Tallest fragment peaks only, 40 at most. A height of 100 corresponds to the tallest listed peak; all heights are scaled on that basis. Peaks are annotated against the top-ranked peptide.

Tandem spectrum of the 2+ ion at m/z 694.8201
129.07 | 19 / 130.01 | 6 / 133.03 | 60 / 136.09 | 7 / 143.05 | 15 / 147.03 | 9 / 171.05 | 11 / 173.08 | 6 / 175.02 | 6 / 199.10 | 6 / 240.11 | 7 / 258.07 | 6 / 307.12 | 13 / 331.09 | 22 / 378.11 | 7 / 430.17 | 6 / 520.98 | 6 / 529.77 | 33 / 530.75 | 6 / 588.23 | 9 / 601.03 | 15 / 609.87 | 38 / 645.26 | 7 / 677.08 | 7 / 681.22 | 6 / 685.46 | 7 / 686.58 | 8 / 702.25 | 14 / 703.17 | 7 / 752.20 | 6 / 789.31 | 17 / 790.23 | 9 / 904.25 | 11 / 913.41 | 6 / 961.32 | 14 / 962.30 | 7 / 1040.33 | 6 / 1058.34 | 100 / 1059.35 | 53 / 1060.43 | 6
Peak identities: {"129.07": "y1-H2O", "143.05": "a2", "147.03": "y1", "171.05": "b2", "307.12": "y2", "331.09": "b3", "378.11": "y3", "529.77": "y11²⁺", "588.23": "y5", "609.87": "y12²⁺", "645.26": "y6", "686.58": "parent-NH3²⁺", "702.25": "y7", "703.17": "y7 iso1", "789.31": "y8", "790.23": "y8 iso1", "904.25": "y9", "961.32": "y10", "962.30": "y10 iso1", "1040.33": "y11-H2O", "1058.34": "y11", "1059.35": "y11 iso1"}
Candidate sequences:
* GIC[+57.0215]PGDSGGPLAC[+57.0215]K - 99%
Modifications: carbamidomethylation on C3 and carbamidomethylation on C13
Molecular formula: C56H93N17O20S2
Mass error: +2.3 ppm
Bonds covered: 11 of 13
Source protein: Peptidase S1 domain-containing protein (A0A913Y0D6)
Taxon: Exaiptasia diaphana
Measured neutral mass: 1387.626 Da

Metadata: The analysed material came from Exaiptasia diaphana. Host fraction separated from symbionts by centrifugation, freeze-dried; proteins from metabolite-extraction pellet by filter-aided prep (SDC, reduction, alkylation, trypsin), C18 desalting; nanoLC C18 gradient, Orbitrap Fusion Lumos DDA top-20 HCD, ion-trap MS2. Experimental condition: material: host tissue fraction (symbionts removed). Cleaved with trypsin. Instrument and fragmentation method: Orbitrap Fusion Lumos, HCD. Fragment tolerance: 0.5 m/z.